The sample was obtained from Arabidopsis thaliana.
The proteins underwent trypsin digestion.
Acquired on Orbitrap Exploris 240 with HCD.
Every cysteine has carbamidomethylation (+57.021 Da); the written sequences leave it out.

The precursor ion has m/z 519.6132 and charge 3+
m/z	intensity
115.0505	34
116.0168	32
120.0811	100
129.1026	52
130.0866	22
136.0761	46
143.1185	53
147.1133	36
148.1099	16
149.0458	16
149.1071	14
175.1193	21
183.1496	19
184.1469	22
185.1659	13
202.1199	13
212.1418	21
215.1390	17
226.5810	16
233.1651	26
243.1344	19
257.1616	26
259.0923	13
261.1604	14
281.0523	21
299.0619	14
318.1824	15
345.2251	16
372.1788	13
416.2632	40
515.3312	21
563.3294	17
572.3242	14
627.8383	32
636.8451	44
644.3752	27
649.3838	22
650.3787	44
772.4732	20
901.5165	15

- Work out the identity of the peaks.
  115.05 → b2
175.12 → y1
345.23 → y3
372.18 → int IEE
416.26 → y4
515.33 → y5
572.32 → y10++
627.84 → y11-H2O++
636.85 → y11++
644.38 → y6
772.47 → y7
901.52 → y8

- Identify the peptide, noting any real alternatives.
  GGGIEELEKEVAGLR (secure, 99%)

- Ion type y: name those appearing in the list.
  y1, y3, y4, y5, y6, y7, y8, y10 and y11.